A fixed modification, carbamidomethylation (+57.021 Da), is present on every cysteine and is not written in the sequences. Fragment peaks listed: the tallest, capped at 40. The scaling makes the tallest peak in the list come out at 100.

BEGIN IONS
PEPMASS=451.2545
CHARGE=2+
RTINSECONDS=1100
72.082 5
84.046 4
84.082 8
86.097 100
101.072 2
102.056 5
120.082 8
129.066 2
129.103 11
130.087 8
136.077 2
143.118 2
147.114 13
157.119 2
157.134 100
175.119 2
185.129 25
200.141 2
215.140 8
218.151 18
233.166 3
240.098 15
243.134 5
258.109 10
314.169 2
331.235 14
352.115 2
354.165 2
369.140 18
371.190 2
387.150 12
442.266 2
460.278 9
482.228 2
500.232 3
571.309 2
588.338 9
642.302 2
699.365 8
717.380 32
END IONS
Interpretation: ALEQELAK - confident
Mods: none
Elemental formula: C39H68N10O14
Backbone bonds with an ion: 6 of 7
Taxon: Sordaria macrospora
Neutral mass: 900.494 Da
Assignments: 84.05 imm. E-H2O, 84.08 imm. K-NH3, 86.10 imm. L/I, 101.07 imm. Q, 102.06 imm. E, 129.10 y1-H2O+, 130.09 y1-NH3+, 147.11 y1+, 157.13 a2+, 185.13 b2+, 200.14 y2-H2O+, 215.14 LE-CO internal, 218.15 y2+, 240.10 EQ-H2O internal, 243.13 LE internal, 258.11 EQ internal, 314.17 b3+, 331.24 y3+, 369.14 EQE-H2O internal, 387.15 EQE internal, 442.27 y4-H2O+, 460.28 y4+, 571.31 y5-NH3+, 588.34 y5+, 699.37 y6-H2O+, 717.38 y6+

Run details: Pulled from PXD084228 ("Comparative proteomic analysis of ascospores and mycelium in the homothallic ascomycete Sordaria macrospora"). The sample material stems from Sordaria macrospora. Recorded for this sample: genotype: wild type; medium: SWG medium. Enzyme: trypsin. Peptides were fragmented with HCD and the spectra were recorded on Q Exactive HF.